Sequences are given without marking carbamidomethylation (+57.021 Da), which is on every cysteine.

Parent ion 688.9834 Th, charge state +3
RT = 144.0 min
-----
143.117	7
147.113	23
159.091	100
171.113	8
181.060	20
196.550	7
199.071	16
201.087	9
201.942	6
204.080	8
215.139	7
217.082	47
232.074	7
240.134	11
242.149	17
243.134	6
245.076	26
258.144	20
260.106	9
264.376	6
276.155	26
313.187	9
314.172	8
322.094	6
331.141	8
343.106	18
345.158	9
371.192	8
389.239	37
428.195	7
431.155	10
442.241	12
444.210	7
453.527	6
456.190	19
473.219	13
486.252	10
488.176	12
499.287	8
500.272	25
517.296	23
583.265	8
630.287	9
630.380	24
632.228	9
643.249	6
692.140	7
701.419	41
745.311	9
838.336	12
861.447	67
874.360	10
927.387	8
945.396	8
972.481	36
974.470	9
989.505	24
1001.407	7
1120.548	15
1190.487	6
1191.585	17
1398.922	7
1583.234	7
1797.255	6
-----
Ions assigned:
mz,ion
159.091,immonium W
861.447,y7
217.082,a2
701.419,y6
389.239,y3
972.481,y8-17
245.076,b2
276.155,y2
500.272,y4-17
630.380,y5
989.505,y8
517.296,y4
147.113,y1
258.144,y2-18
1191.585,y10
242.149,LQ internal
1120.548,y9
473.219,QCAL internal
488.176,b4
431.155,b3
874.360,b8
486.252,y8-18^2+
201.087,EA internal
745.311,b7
632.228,b6
313.187,ALQ internal
260.106,MQ internal
345.158,CAL internal
371.192,QLE internal
945.396,b9
314.172,LEA internal
331.141,WGS internal
927.387,b9-18
171.113,GL internal
204.080,CA-28 internal
499.287,y4-18
143.117,GL-28 internal
232.074,CA internal
215.139,LE-28 internal
243.134,LE internal
Best hit: DEWGSGLEAMQCALQLEK
Match probability: 99%
Elemental formula: C87H137N23O31S2; Calculated mass: 2063.9292 Da; Backbone bonds with an ion: 15 of 17; Source protein: Ferritin (LOC115576013, A0A671X9N9); Residues: 91-108; Species: Sparus aurata; Neutral mass: 2063.928 Da; Residues whose order the peaks leave open: D1-E2, S5-G6

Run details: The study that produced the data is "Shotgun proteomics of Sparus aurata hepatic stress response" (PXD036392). The sample was obtained from Sparus aurata. Recorded for this sample: material: liver; trial: net handling; time: 45 days. The enzyme used for digestion was trypsin. Acquisition instrument: Q Exactive.